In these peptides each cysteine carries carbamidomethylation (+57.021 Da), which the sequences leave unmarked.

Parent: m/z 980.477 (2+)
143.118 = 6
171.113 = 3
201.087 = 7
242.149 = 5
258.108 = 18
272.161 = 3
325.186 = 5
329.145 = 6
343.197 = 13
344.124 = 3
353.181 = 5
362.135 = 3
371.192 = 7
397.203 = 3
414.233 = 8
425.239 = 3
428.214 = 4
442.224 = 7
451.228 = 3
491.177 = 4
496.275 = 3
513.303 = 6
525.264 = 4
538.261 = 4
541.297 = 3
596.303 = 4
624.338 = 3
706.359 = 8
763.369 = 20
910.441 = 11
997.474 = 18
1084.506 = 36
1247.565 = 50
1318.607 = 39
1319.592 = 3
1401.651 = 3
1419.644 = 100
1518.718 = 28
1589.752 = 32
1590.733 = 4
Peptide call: AEGIAVTAYSSFGPASFRE
Match probability: 99%
Runners-up: none in contention
Modified residues: none; Formula: C88H130N22O29; Calculated mass: 1958.9374 Da; Matched intensity: 90%; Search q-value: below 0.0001; Organism: Sordaria macrospora; Neutral mass: 1958.939 Da
Peak identities:
y13+: 1419.644
y11+: 1247.565
y12+: 1318.607
y10+: 1084.506
y15+: 1589.752
y14+: 1518.718
y7+: 763.369
y9+: 997.474
b3+: 258.108
a4+: 343.197
y8+: 910.441
y6+: 706.359
a5+: 414.233
b5+: 442.224
b2+: 201.087
b4+: 371.192
a6+: 513.303
internal-GI-CO: 143.118
internal-GIA: 242.149
b4-H2O+: 353.181
y4+: 538.261
y3+: 451.228
y13-H2O+: 1401.651
internal-AVT: 272.161
b6+: 541.297
internal-GI: 171.113
b7-H2O+: 624.338

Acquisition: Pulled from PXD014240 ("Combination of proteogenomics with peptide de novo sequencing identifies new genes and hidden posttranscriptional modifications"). The sample comes from Sordaria macrospora. Sample details: strain: R19027 (wild type); genotype: wild type; genome: PRJNA391581; material: mycelium; time: 7 days; medium: BMM liquid medium; method: trypsin digestion, pH 8. Enzyme used for proteolysis: trypsin.